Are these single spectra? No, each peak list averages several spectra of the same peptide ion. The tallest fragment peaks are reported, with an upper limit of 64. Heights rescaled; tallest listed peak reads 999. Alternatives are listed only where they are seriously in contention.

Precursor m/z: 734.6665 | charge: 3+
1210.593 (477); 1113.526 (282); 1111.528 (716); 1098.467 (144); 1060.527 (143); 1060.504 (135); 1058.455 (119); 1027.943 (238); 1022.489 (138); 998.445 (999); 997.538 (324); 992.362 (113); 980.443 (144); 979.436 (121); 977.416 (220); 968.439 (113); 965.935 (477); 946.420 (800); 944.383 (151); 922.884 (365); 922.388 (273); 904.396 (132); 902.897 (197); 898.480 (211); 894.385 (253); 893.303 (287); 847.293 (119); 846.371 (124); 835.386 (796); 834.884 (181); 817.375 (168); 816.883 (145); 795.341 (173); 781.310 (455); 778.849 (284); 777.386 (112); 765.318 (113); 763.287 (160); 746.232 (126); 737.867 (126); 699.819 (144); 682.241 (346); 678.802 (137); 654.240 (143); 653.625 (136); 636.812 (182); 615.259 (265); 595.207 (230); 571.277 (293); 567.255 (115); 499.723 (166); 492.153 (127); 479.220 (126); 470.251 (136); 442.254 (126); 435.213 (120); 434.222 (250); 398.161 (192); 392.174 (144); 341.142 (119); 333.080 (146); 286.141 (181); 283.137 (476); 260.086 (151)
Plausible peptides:
1. FYSGDC[Carbamidomethyl]YVVLYTYHSAEK | 99%
Modifications: carbamidomethylation on C6; Molecular formula: C102H140N22O31S; Calculated monoisotopic mass: 2200.9776 Da
Interpreted peaks: y4 = 434.222, y5 = 571.277, y5++ = 286.141, y7 = 835.386, y8 = 998.445, y8++ = 499.723, y9 = 1111.528, y10 = 1210.593, y13++ = 816.883, y15++ = 902.897, y16++ = 946.420, y17++ = 1027.943, b3 = 398.161, b7 = 893.303, b8 = 992.362, y7-H2O = 817.375, y8-H2O = 980.443, y15-NH3++ = 894.385, a2 = 283.137, int. SGD = 260.086, int. GDC[Carbamidomethyl] = 333.080

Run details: Origin (species): Zea mays. For these spectra the fragmentation method was CID.